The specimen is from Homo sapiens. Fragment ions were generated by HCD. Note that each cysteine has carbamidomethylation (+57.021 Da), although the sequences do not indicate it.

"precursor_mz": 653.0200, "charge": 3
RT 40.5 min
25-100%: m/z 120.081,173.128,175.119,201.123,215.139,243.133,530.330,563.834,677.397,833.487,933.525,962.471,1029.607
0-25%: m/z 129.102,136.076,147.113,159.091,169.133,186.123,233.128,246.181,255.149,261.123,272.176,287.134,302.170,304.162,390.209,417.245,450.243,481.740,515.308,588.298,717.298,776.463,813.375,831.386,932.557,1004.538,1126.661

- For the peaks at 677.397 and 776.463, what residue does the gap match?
  For a gap of 99.066, the match is valine (V), with residue mass 99.068.

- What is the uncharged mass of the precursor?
  In daltons, 1956.038, from (m/z − 1.00728) × 3.

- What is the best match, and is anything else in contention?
  SITGQGADTPPVGVFIIER 99%

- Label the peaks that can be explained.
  {"175.119": "y1", "304.162": "y2", "417.245": "y3", "530.330": "y4", "677.397": "y5", "776.463": "y6", "833.487": "y7", "932.557": "y8", "1029.607": "y9", "515.308": "y9^2", "1126.661": "y10", "563.834": "y10^2", "201.123": "b2", "302.170": "b3", "831.386": "b9", "287.134": "y2-NH3", "813.375": "b9-H2O", "173.128": "a2", "215.139": "internal-IT", "243.133": "internal-IE", "120.081": "imm F"}

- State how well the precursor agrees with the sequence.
  A theoretical m/z of 653.0178 puts the error at +3.3 ppm.

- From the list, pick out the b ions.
  b2, b3 and b9.

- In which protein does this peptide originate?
  Cadherin-1 (CDH1, P12830), residues 191 to 209.

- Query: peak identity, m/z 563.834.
  m/z 563.834 represents y10^2, namely the last 10 residues (PPVGVFIIER), charge 2+.